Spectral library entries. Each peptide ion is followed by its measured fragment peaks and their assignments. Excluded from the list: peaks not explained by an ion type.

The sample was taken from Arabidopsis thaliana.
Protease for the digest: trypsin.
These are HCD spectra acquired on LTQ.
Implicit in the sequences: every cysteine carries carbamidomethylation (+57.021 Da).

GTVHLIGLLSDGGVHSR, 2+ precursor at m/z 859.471
    moz: 1323.738 | ab: 32 | ion: y13
    moz: 1210.652 | ab: 73 | ion: y12
    moz: 1097.569 | ab: 94 | ion: y11
    moz: 1040.548 | ab: 14 | ion: y10
    moz: 927.463 | ab: 28 | ion: y9
    moz: 904.565 | ab: 8 | ion: b9
    moz: 850.466 | ab: 10 | ion: prec-H2O++
    moz: 814.379 | ab: 32 | ion: y8
    moz: 791.479 | ab: 16 | ion: b8
    moz: 730.901 | ab: 27 | ion: y14++
    moz: 727.349 | ab: 8 | ion: y7
    moz: 678.395 | ab: 15 | ion: b7
    moz: 621.372 | ab: 42 | ion: b6
    moz: 612.321 | ab: 47 | ion: y6
    moz: 603.362 | ab: 11 | ion: b6-H2O
    moz: 593.376 | ab: 12 | ion: a6
    moz: 508.288 | ab: 100 | ion: b5
    moz: 490.277 | ab: 15 | ion: b5-H2O
    moz: 480.293 | ab: 38 | ion: a5
    moz: 399.209 | ab: 10 | ion: y3
    moz: 395.203 | ab: 67 | ion: b4
    moz: 377.193 | ab: 8 | ion: b4-H2O
    moz: 367.208 | ab: 26 | ion: a4
    moz: 364.235 | ab: 8 | ion: internal HLI
    moz: 262.151 | ab: 9 | ion: y2
    moz: 251.150 | ab: 25 | ion: internal HL
    moz: 237.135 | ab: 6 | ion: internal VH
    moz: 223.155 | ab: 9 | ion: internal HL-CO
    moz: 175.119 | ab: 11 | ion: y1
    moz: 110.071 | ab: 46 | ion: imm(H)
Confidence: 99%

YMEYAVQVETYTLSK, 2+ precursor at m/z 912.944
    moz: 1401.725 | ab: 13 | ion: y12
    moz: 1238.661 | ab: 25 | ion: y11
    moz: 1167.625 | ab: 36 | ion: y10
    moz: 1068.557 | ab: 38 | ion: y9
    moz: 1051.534 | ab: 18 | ion: y9-NH3
    moz: 940.497 | ab: 30 | ion: y8
    moz: 903.938 | ab: 12 | ion: prec-H2O++
    moz: 841.432 | ab: 26 | ion: y7
    moz: 712.394 | ab: 17 | ion: y6
    moz: 658.249 | ab: 10 | ion: b5
    moz: 611.340 | ab: 13 | ion: y5
    moz: 495.190 | ab: 19 | ion: internal MEYA
    moz: 448.277 | ab: 24 | ion: y4
    moz: 424.153 | ab: 70 | ion: b3
    moz: 364.150 | ab: 19 | ion: internal EYA
    moz: 347.230 | ab: 13 | ion: y3
    moz: 295.110 | ab: 67 | ion: b2
    moz: 293.111 | ab: 12 | ion: internal EY
    moz: 267.116 | ab: 100 | ion: a2
    moz: 265.118 | ab: 12 | ion: internal TY
    moz: 261.090 | ab: 21 | ion: internal ME
    moz: 235.108 | ab: 13 | ion: internal YA
    moz: 234.145 | ab: 22 | ion: y2
    moz: 228.134 | ab: 23 | ion: internal VQ
    moz: 200.139 | ab: 18 | ion: internal VQ-CO
    moz: 147.113 | ab: 10 | ion: y1
    moz: 136.076 | ab: 56 | ion: imm(Y)
    moz: 130.086 | ab: 11 | ion: y1-NH3
Confidence: 99%

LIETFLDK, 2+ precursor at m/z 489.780
    moz: 865.464 | ab: 12 | ion: y7
    moz: 752.381 | ab: 49 | ion: y6
    moz: 734.372 | ab: 15 | ion: y6-H2O
    moz: 623.341 | ab: 14 | ion: y5
    moz: 522.293 | ab: 9 | ion: y4
    moz: 378.164 | ab: 8 | ion: internal ETF
    moz: 375.224 | ab: 14 | ion: y3
    moz: 360.155 | ab: 11 | ion: internal ETF-H2O
    moz: 262.140 | ab: 19 | ion: y2
    moz: 227.175 | ab: 21 | ion: b2
    moz: 199.180 | ab: 100 | ion: a2
    moz: 147.113 | ab: 28 | ion: y1
    moz: 130.086 | ab: 16 | ion: y1-NH3
    moz: 129.102 | ab: 29 | ion: y1-H2O
    moz: 120.081 | ab: 41 | ion: imm(F)
    moz: 102.055 | ab: 7 | ion: imm(E)
Confidence: 99%